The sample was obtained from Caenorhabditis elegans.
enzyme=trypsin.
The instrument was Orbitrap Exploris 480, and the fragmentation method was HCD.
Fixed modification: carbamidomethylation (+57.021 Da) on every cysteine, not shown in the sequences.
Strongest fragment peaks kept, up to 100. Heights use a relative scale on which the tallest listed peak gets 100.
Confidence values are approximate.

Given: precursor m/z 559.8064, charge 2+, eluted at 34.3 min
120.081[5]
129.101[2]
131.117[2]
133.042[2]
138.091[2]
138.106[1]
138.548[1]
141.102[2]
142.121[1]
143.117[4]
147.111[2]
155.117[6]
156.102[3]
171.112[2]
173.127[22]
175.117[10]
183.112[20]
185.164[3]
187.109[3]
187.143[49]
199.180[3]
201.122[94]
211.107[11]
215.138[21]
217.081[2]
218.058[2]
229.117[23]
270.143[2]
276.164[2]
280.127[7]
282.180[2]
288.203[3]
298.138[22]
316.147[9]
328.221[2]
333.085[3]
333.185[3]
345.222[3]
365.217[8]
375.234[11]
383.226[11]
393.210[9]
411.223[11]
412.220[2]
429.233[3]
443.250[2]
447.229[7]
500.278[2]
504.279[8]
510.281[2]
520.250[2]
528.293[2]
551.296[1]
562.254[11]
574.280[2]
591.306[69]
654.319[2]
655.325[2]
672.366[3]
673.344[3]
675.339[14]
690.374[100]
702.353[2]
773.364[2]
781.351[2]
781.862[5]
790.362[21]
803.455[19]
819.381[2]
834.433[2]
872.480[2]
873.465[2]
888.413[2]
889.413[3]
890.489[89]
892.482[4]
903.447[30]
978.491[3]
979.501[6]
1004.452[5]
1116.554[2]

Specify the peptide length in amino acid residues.
The peptide is 10 residues long.

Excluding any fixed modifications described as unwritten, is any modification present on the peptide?
No, none to report.

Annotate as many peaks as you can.
175.12 is y1; 201.12 is a2; 211.11 is b2-H2O; 217.08 is int SE; 229.12 is b2; 288.20 is y2; 298.14 is b3-H2O; 316.15 is b3; 375.23 is y3; 411.22 is b4-H2O; 429.23 is b4; 504.28 is y4; 510.28 is b5-H2O; 528.29 is b5; 551.30 is prec-NH3 2+; 574.28 is y5-NH3; 591.31 is y5; 672.37 is y6-H2O; 673.34 is y6-NH3; 690.37 is y6; 803.46 is y7; 872.48 is y8-H2O; 873.47 is y8-NH3; 890.49 is y8

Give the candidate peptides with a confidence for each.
{"EVSIVSESLR": 0.99}